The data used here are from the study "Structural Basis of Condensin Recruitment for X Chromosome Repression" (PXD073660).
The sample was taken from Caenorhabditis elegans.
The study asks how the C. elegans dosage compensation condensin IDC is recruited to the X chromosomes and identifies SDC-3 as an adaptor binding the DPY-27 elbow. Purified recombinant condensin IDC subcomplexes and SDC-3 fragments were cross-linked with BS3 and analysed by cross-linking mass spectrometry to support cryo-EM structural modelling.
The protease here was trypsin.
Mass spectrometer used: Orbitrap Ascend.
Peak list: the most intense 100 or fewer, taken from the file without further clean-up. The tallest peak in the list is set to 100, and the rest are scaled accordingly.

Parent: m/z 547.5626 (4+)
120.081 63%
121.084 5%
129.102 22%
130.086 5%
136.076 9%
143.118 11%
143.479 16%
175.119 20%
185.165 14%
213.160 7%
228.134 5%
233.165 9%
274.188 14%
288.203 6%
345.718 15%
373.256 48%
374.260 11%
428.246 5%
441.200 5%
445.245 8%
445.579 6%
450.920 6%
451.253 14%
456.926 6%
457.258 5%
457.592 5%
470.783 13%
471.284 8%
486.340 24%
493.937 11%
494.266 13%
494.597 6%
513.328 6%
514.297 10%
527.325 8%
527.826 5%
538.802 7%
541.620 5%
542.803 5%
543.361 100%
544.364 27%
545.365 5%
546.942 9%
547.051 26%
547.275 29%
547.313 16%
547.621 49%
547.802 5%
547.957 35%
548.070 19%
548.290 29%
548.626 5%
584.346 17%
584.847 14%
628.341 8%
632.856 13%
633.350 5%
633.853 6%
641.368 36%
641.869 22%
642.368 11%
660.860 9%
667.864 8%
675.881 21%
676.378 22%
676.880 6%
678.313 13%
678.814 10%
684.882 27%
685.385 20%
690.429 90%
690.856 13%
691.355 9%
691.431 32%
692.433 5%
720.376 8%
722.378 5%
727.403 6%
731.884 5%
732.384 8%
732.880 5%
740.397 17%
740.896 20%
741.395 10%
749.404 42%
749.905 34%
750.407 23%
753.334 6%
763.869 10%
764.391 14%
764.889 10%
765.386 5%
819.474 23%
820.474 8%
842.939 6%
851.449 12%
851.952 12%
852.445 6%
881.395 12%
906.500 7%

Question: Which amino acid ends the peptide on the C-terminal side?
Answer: R (arginine).

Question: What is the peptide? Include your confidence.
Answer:
1) KLAQVK(cam)TNINNSEFGIVVR (fairly high)

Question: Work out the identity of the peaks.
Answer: 120.081 [F immonium] | 121.084 [F immonium isotope] | 175.119 [y(1)] | 185.165 [internal IV-CO] | 213.160 [internal IV] | 228.134 [internal QV] | 274.188 [y(2)] | 345.718 [y(6)++] | 373.256 [y(3)] | 374.260 [y(3) isotope] | 445.245 [y(8)-NH3++] | 456.926 [b(12)+++] | 457.258 [b(12)+++ isotope] | 457.592 [b(12)+++ 2nd isotope] | 470.783 [b(8)++] | 471.284 [b(8)++ isotope] | 486.340 [y(4)] | 514.297 [internal QVK(cam)T] | 527.325 [b(9)++] | 527.826 [b(9)++ isotope] | 543.361 [y(5)] | 544.364 [y(5) isotope] | 545.365 [y(5) 2nd isotope] | 584.346 [b(10)++] | 584.847 [b(10)++ isotope] | 632.856 [b(11)-NH3++] | 641.368 [b(11)++] | 641.869 [b(11)++ isotope] | 642.368 [b(11)++ 2nd isotope] | 675.881 [b(12)-H2O++] | 676.378 [b(12)-H2O++ isotope] | 676.880 [b(12)-H2O++ 2nd isotope] | 684.882 [b(12)++] | 685.385 [b(12)++ isotope] | 690.429 [y(6)] | 691.431 [y(6) isotope] | 692.433 [y(6) 2nd isotope] | 731.884 [y(13)++] | 732.384 [y(13)++ isotope] | 732.880 [y(13)++ 2nd isotope] | 740.397 [b(13)-H2O++] | 740.896 [b(13)-NH3++] | 741.395 [b(13)-NH3++ isotope] | 749.404 [b(13)++] | 749.905 [b(13)++ isotope] | 750.407 [b(13)++ 2nd isotope] | 819.474 [y(7)] | 820.474 [y(7) isotope] | 842.939 [b(15)-NH3++] | 851.449 [b(15)++] | 851.952 [b(15)++ isotope] | 906.500 [y(8)]

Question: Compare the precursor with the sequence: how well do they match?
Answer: Against the calculated m/z of 547.5616, the error is +1.9 ppm.

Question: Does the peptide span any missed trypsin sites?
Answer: Missed after K1; count 1.